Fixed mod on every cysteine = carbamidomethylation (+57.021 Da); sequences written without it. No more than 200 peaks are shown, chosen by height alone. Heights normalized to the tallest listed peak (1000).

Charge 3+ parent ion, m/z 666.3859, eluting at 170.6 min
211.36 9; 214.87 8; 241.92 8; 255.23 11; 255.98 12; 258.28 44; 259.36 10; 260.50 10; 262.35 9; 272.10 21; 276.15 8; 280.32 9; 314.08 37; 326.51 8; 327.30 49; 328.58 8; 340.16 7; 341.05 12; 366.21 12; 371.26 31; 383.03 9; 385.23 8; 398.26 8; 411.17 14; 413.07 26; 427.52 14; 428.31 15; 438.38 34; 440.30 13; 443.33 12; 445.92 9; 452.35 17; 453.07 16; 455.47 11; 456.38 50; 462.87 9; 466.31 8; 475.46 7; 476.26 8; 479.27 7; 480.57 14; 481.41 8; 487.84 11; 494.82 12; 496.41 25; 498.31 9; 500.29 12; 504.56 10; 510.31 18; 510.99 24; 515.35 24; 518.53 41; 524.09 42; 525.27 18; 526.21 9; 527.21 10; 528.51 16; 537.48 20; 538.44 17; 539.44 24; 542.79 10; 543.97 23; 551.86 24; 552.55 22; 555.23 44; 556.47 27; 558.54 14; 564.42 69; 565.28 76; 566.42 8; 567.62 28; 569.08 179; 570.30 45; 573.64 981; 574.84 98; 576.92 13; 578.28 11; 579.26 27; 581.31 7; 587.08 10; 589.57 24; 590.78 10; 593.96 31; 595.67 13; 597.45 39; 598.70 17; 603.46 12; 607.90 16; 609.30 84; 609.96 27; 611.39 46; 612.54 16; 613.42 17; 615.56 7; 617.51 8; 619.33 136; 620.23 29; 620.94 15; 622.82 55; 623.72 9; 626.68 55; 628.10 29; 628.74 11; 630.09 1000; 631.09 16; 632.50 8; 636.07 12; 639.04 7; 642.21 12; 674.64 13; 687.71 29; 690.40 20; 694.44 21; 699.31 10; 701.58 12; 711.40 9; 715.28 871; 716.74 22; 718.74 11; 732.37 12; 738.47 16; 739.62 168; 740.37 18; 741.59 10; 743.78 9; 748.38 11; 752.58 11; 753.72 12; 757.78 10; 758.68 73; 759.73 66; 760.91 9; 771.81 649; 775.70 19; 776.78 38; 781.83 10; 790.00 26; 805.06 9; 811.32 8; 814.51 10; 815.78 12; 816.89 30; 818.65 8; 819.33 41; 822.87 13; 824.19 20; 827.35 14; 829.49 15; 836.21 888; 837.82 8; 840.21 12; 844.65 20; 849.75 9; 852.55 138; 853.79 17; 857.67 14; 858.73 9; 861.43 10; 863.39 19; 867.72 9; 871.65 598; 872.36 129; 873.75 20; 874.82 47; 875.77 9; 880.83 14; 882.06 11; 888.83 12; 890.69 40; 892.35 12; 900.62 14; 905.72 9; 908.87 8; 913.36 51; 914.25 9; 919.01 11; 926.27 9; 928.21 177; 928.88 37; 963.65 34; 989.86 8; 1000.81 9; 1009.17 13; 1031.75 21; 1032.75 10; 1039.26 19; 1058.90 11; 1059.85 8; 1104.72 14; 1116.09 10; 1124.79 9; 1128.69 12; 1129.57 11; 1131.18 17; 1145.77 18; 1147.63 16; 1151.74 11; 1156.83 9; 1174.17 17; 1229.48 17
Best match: AALAELVALPCLFSLRPR 99%
Modified residues: only the fixed ones
Chemical formula: C91H153N25O23S
Calculated monoisotopic mass: 1996.1292 Da
Precursor error: +3.3 ppm
Share of listed intensity explained: 61%
Stretches of unproven order: V7-A8, P10-R16, P17-R18
Assignments: 272.10 -> y2, 327.30 -> b4, 456.38 -> b5, 573.64 -> y9++, 619.33 -> y16+++, 630.09 -> y10++, 715.28 -> y12++, 739.62 -> b8, 771.81 -> y13++, 836.21 -> y14++, 852.55 -> b9, 871.65 -> y15++, 928.21 -> y16++, 963.65 -> y17++

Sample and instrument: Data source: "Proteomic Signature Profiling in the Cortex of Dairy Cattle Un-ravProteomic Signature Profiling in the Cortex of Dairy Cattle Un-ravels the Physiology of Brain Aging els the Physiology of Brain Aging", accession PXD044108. The sample comes from Bos taurus. Recorded for this sample: material: brain cortex; health: healthy; treatment: aged (16-24 years). Digestion of the proteins employed trypsin. Note that the data were acquired on LTQ Orbitrap with CID fragmentation. Fragment masses are of low resolution, good to about 0.5 m/z.